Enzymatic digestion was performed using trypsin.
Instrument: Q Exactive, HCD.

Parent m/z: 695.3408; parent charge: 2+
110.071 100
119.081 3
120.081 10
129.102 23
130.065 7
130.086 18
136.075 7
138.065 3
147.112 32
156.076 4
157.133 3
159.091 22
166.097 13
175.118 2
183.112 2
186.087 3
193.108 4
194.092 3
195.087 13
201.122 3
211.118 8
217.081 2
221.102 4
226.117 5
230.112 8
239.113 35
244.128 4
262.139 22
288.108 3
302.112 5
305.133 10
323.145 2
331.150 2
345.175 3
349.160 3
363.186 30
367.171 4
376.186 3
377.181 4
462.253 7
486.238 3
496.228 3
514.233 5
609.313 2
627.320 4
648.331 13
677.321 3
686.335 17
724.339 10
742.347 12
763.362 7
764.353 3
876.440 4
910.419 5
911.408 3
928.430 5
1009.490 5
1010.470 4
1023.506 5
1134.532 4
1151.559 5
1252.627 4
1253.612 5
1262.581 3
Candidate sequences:
#1 HTQFIDWVTDK (confident, 99%)
Mods: none
Mass error: -3.9 ppm
Bond coverage: 9 of 10
Precursor neutral mass: 1388.667 Da
Residues the ladder does not order: H1-T2
Annotation:
ion	m/z
imm H	110.071
imm F	120.081
y1-18	129.102
y1-17	130.086
y1	147.112
imm W	159.091
int VT-18	183.112
int VT	201.122
a2	211.118
int TD	217.081
b2-18	221.102
int TQ	230.112
b2	239.113
y2-18	244.128
y2	262.139
int DW	302.112
y3-18	345.175
b3-18	349.160
y3	363.186
b3	367.171
int FID	376.186
int TQF	377.181
y4	462.253
b4-18	496.228
b4	514.233
b5-18	609.313
b5	627.320
y5	648.331
precursor-18(2+)	686.335
b6-18	724.339
b6	742.347
y6	763.362
y7	876.440
b7-18	910.419
b7-17	911.408
b7	928.430
b8-18	1009.490
b8-17	1010.470
y8	1023.506
y9-17	1134.532
y9	1151.559